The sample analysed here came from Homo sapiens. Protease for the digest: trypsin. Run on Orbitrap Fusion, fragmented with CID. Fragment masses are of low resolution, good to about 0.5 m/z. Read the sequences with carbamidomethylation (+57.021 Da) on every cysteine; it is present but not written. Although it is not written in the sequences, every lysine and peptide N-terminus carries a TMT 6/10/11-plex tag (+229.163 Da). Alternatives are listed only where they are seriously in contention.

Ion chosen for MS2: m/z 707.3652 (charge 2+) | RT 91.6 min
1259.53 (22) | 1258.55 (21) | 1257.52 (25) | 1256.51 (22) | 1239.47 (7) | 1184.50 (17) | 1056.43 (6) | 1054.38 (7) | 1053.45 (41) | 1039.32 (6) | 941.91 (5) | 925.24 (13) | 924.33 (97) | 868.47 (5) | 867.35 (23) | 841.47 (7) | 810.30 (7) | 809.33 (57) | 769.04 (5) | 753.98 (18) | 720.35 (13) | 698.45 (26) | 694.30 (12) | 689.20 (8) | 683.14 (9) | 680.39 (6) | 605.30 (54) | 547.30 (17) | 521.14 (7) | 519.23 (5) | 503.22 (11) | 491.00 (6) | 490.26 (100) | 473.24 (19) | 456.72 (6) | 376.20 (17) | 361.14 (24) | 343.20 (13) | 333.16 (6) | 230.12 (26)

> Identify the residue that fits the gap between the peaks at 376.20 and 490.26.
A gap of 114.06 fits asparagine (N), residue mass 114.04.

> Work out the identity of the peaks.
  376.20 y1 +K
  490.26 y2 +N
  605.30 y3 +D
  720.35 y4 +D
  867.35 y5 +F
  1053.45 y6 +W
  361.14 b1 +M
  547.30 b2 +W
  694.30 b3 +F
  809.33 b4 +D
  924.33 b5 +D
  473.24 y2-17
  333.16 a1
  519.23 a2
  698.45 precursor-18^2
  810.30 b4 iso1
  868.47 y5 iso1
  925.24 b5 iso1
  1054.38 y6 iso1

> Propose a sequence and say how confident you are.
MWFDDNK [99%]

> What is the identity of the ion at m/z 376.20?
Peak at m/z 376.20, assigned y1: the last residue (K), charge 1+.

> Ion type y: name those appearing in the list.
y1, y2, y3, y4, y5 and y6.